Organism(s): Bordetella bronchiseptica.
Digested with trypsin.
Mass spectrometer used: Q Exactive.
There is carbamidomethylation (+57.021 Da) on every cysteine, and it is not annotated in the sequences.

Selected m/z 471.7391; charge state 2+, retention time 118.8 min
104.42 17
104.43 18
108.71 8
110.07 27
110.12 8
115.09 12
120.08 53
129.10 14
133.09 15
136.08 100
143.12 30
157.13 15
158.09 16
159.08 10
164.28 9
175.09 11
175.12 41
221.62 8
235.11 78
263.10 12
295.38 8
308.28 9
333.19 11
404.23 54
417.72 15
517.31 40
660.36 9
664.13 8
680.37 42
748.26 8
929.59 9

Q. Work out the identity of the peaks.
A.
mz,ion
175.12,y1 +R
333.19,y3 +SA
404.23,y4 +A
517.31,y5 +L
680.37,y6 +Y
263.10,b2 +DF
158.09,y1-NH3
235.11,a2
159.08,internal AS
120.08,imm F
136.08,imm Y

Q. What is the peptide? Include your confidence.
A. DFYLASAR (prob. 99%)

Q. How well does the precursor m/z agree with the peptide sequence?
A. Computed m/z 471.7376, giving +3.1 ppm error.

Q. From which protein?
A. FCD domain protein (L490_4309, A0ABR4RID4), residues 135 to 142.

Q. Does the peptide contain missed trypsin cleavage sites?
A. The peptide contains none.

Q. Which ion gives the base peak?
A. The m/z 136.08 peak is imm Y, meaning the immonium ion of tyrosine.